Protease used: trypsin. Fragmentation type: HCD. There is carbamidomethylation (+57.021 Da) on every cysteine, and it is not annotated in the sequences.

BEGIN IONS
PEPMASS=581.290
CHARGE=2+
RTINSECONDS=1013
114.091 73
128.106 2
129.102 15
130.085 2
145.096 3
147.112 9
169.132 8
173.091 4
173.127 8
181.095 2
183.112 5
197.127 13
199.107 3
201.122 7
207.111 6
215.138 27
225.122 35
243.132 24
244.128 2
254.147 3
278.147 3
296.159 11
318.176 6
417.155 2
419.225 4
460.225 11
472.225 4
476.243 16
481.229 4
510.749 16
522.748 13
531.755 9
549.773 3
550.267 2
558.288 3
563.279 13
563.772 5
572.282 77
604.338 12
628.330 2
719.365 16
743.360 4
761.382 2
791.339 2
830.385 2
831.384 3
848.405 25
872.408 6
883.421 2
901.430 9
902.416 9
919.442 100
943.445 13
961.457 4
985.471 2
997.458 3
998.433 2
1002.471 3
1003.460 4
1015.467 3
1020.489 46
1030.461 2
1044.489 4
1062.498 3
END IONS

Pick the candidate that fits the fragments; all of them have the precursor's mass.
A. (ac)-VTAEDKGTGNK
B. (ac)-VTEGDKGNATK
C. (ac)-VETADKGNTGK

Option A: (ac)-VTAEDKGTGNK. Series b and y, matched ions: 15 for A, 7 for B and 9 for C.

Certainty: 0.99
Fragment assignments: 147.112 = y1 | 318.176 = y3 | 419.225 = y4 | 476.243 = y5 | 604.338 = y6 | 719.365 = y7 | 848.405 = y8 | 919.442 = y9 | 460.225 = y9²⁺ | 1020.489 = y10 | 510.749 = y10²⁺ | 243.132 = b2 | 743.360 = b7 | 901.430 = b9 | 1015.467 = b10 | 129.102 = y1-H2O | 130.085 = y1-NH3 | 244.128 = y2-NH3 | 831.384 = y8-NH3 | 902.416 = y9-NH3 | 1002.471 = y10-H2O | 1003.460 = y10-NH3 | 225.122 = b2-H2O | 296.159 = b3-H2O | 997.458 = b10-H2O | 998.433 = b10-NH3 | 114.091 = a1 | 215.138 = a2 | 572.282 = prec-H2O²⁺ | 145.096 = int TA-CO | 173.091 = int TA